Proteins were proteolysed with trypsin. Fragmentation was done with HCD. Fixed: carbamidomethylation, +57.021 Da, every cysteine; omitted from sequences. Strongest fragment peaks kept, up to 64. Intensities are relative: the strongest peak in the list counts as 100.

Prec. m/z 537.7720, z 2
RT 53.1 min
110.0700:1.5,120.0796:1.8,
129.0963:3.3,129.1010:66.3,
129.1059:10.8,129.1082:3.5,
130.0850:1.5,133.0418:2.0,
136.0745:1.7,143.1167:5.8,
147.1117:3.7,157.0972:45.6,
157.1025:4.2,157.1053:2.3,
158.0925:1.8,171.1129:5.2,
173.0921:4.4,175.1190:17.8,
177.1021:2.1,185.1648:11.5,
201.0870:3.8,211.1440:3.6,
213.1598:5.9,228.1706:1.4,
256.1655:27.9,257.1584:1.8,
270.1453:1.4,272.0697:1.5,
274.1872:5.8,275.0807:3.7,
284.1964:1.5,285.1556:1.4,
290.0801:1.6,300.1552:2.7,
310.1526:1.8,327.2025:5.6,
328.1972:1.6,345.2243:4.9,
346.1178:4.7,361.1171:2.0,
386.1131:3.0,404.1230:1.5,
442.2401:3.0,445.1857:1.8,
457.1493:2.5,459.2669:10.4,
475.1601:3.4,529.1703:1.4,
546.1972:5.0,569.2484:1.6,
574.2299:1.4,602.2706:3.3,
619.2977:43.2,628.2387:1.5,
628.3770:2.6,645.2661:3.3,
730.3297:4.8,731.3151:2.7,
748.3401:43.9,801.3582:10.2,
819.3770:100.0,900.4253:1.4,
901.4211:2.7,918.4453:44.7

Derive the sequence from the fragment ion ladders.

Charge 2+ and m/z 537.7720 put the neutral mass of the precursor at 1073.529 Da.

The y ions, taken from the C-terminus, build up from water plus a proton (19.018):
y1 175.1190: +156.1012 = R
y2 274.1872: +99.0682 = V
y3 345.2243: +71.0371 = A
y4 459.2669: +114.0426 = N
y5 619.2977: +160.0308 = C(+57.02)
y6 748.3401: +129.0424 = E
y7 819.3770: +71.0369 = A
y8 918.4453: +99.0683 = V
What remains between the final y ion and the whole peptide (MH+)? 156.09 = a gap, perhaps R, or G + V

Beginning at a proton (1.007), read the b ions from the N-terminus:
b(n) 157.0972: +156.0899 = a gap, perhaps R, or G + V
b(n) 256.1655: +99.0683 = V
b(n) 327.2025: +71.0370 = A
b(n) 801.3582: +474.1557 = residues not identified by this step
b(n) 900.4253: +99.0671 = V
Between the last b ion and the whole peptide (MH+ - H2O): 156.10 = R

Reading, N- to C-terminus: <gap 156.0899>VAECNAVR (unresolved stretches are given as masses).

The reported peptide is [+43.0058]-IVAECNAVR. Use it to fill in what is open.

156.0899 = [+43.0058]-I (calculated 156.090)
Calculated mass 1073.529 Da; observed 1073.529 Da.

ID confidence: almost certain, 99%
Annotated peaks: 175.1190 y1, 274.1872 y2, 345.2243 y3, 459.2669 y4, 619.2977 y5, 310.1526 y5²⁺, 748.3401 y6, 819.3770 y7, 918.4453 y8, 157.0972 b1, 256.1655 b2, 327.2025 b3, 801.3582 b7, 900.4253 b8, 158.0925 y1-NH3, 257.1584 y2-NH3, 328.1972 y3-NH3, 442.2401 y4-NH3, 602.2706 y5-NH3, 731.3151 y6-NH3, 901.4211 y8-NH3, 129.1010 a1, 228.1706 a2, 143.1167 internal-VA-CO, 171.1129 internal-VA, 173.0921 internal-AE-CO, 201.0870 internal-AE, 272.0697 internal-EC-H2O, 275.0807 internal-CN, 285.1556 internal-NAV, 290.0801 internal-EC, 300.1552 internal-VAE, 346.1178 internal-CNA, 361.1171 internal-AEC, 386.1131 internal-ECN-H2O, 404.1230 internal-ECN, 445.1857 internal-CNAV, 475.1601 internal-AECN, 133.0418 imm(C(cam))